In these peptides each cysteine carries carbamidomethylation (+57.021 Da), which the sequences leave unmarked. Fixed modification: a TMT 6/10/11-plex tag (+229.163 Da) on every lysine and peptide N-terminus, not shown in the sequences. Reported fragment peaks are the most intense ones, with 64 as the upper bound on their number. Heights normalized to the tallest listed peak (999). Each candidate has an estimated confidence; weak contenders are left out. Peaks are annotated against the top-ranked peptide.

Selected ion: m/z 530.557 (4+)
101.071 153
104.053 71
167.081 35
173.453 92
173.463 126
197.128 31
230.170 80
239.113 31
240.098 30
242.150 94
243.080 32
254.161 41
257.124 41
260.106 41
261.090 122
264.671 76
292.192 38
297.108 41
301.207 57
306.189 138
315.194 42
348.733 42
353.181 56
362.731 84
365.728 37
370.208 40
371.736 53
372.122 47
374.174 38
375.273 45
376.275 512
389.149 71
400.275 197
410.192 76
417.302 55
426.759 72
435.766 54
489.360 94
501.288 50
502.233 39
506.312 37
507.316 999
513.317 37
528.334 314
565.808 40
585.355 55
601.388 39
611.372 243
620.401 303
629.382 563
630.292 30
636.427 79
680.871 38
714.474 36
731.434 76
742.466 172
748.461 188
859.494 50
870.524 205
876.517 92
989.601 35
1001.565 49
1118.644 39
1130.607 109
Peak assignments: 376.275: y1 +K; 507.316: y2 +M; 254.161: y2++; 620.401: y3 +I; 748.461: y4 +Q; 876.517: y5 +Q; 989.601: y6 +L; 1118.644: y7 +E; 301.207: b1 +A; 400.275: b2 +V; 528.334: b3 +Q; 629.382: b4 +T; 742.466: b5 +L; 870.524: b6 +Q; 1001.565: b7 +M; 1130.607: b8 +E; 731.434: y4-NH3; 859.494: y5-NH3; 611.372: b4-H2O; 601.388: a4; 714.474: a5; 242.150: LQ internal; 243.080: ME-H2O internal; 257.124: QQ internal; 260.106: QM internal; 261.090: ME internal; 370.208: LQQ internal; 374.174: MEL internal; 389.149: QME internal; 502.233: LQME internal; 101.071: Q immonium; 104.053: M immonium; 230.170: cleaved tag
Candidate: AVQTLQMELQQIMK, very high
Formula: C87[13C]8H165N21[15N]2O26S2
Monoisotopic mass: 2118.1947 Da
Backbone bonds with an ion: 13 of 13
Taxon: Homo sapiens
Order not shown by the fragments: none

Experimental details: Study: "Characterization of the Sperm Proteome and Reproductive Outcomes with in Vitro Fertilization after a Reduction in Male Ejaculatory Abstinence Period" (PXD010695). The biological source of the sample is Homo sapiens. Experimental condition: material: sperm from semen; clinical group: normal. The proteins underwent trypsin digestion. Measured on Orbitrap Fusion (HCD).